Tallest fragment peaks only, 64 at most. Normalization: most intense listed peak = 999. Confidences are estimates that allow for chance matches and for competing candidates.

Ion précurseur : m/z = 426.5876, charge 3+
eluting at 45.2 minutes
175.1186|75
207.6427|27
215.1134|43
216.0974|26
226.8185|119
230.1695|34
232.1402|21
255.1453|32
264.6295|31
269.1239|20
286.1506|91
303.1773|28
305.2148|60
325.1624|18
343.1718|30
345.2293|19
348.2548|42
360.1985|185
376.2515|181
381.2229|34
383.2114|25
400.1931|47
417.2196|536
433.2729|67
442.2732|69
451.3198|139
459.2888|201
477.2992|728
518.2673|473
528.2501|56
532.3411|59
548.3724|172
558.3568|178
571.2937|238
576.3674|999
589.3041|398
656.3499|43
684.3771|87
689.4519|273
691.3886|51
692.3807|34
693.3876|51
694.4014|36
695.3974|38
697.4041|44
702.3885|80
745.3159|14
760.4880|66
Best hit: (tmtpro)-ATVLATGGAGR
Est. probability: 0.99
Theoretical neutral mass: 1276.7424 Da
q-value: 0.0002
Observed mass: 1276.741 Da
Residues whose order the peaks leave open: none
Ions assigned: b3 576.3674 | b2 477.2992 | y5 417.2196 | y6 518.2673 | y7 589.3041 | b4 689.4519 | y7-H2O 571.2937 | b2-H2O 459.2888 | y4 360.1985 | b1 376.2515 | b3-H2O 558.3568 | a3 548.3724 | y3-NH3 286.1506 | y8-H2O 684.3771 | y8 702.3885 | y1 175.1186 | b5 760.4880 | cleaved tag 305.2148 | y5-NH3 400.1931 | y2-NH3 215.1134 | a1 348.2548 | y4-NH3 343.1718 | y3 303.1773 | int(TGG) 216.0974 | y2 232.1402

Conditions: The proteins underwent trypsin digestion. Measured on Orbitrap Fusion Lumos.